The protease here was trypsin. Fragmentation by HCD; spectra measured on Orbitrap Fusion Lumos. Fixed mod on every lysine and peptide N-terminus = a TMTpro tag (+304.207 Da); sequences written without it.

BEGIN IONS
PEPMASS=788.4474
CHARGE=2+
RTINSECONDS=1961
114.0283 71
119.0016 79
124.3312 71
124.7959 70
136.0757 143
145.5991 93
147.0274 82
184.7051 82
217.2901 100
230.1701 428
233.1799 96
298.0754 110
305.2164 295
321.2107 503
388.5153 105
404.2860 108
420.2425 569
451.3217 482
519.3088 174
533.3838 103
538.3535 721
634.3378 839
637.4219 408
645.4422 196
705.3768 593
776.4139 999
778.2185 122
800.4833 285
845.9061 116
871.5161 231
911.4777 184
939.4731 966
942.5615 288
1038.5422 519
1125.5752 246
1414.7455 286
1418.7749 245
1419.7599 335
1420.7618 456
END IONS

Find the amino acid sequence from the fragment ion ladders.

The precursor sits at m/z 788.4474 with charge 2+, so the neutral mass is 1574.880 Da.

Reading from the C-terminal end, the y series starts at water plus a proton (19.018):
y1 451.3217: +432.3039 = K(+304.21)
y2 538.3535: +87.0318 = S
y3 637.4219: +99.0684 = V
y4 800.4833: +163.0614 = Y
y5 871.5161: +71.0328 = A
y6 942.5615: +71.0454 = A
MH+ minus the last y ion: 633.33 = residues left unassigned

Reading from the N-terminal end, the b series starts at a proton (1.007):
b1 420.2425: +419.2352 = D with the terminal +304.21
b2 519.3088: +99.0663 = V
b3 634.3378: +115.0290 = D
b4 705.3768: +71.0390 = A
b5 776.4139: +71.0371 = A
b6 939.4731: +163.0592 = Y
b7 1038.5422: +99.0691 = V
b8 1125.5752: +87.0330 = S
From the last b ion to the whole peptide (MH+, less water): 432.30 = K(+304.21)

DVDAAYVSK matches; calculated mass 1574.880 Da.

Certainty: 99%
Ions assigned: imm(Y) 136.0757, cleaved tag 305.2164, b1+ 420.2425, y1+ 451.3217, b2+ 519.3088, y2+ 538.3535, b3+ 634.3378, y3+ 637.4219, b4+ 705.3768, b5+ 776.4139, y4+ 800.4833, y5+ 871.5161, a6+ 911.4777, b6+ 939.4731, y6+ 942.5615, b7+ 1038.5422, b8+ 1125.5752